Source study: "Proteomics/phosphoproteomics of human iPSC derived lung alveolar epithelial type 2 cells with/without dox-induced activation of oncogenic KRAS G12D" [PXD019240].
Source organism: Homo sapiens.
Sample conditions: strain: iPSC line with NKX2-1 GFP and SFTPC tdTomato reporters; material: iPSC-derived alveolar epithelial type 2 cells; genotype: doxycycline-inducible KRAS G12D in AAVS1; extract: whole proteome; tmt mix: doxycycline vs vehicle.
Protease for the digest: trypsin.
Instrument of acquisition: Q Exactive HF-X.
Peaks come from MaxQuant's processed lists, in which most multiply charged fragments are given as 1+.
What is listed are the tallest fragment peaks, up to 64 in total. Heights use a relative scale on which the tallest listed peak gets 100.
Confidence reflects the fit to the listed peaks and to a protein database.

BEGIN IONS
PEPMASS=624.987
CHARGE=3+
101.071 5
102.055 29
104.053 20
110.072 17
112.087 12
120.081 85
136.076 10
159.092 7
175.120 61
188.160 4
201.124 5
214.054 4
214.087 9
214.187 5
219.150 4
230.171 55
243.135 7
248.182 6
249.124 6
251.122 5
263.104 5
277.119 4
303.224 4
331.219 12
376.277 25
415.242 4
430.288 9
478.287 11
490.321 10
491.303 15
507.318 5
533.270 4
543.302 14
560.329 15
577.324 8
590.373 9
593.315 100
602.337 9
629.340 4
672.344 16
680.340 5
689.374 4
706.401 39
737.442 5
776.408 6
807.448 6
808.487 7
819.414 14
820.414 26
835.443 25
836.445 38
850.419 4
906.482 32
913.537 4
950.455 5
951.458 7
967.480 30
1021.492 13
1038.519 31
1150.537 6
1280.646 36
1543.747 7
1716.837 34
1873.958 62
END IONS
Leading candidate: [TMT6plex]-TFDLEAMFEQTRR, probability 0.99
Modified residues: a TMT 6/10/11-plex tag on the N-terminus | Elemental formula: C79[13C]4H130N21[15N]O25S | Calculated mass: 1871.9403 Da | Backbone bonds with an ion: 10 of 12 | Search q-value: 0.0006 | Source protein: WD repeat-containing protein 70 (WDR70, Q9NW82) | Protein's organism: Homo sapiens | Measured neutral mass: 1871.939 Da | Residues the ladder does not order: Q10-R12
Peaks accounted for: imm. Q (101.07); imm. E (102.06); imm. M (104.05); imm. R-NH3 (112.09); imm. F (120.08); y1 (175.12); tag ion (230.17); int LE (243.14); int FE-CO (249.12); int FD (263.10); int FE (277.12); a1 (303.22); b1 (331.22); y3-NH3 (415.24); b2 (478.29); y4-NH3 (543.30); y4 (560.33); b3 (593.32); y5-NH3 (672.34); y5 (689.37); b4 (706.40); a5 (807.45); y6-NH3 (819.41); b5 (835.44); y6 (836.45); b6 (906.48); y7-NH3 (950.46); y7 (967.48); y8-NH3 (1021.49); y8 (1038.52); y9-NH3 (1150.54); y10 (1280.65)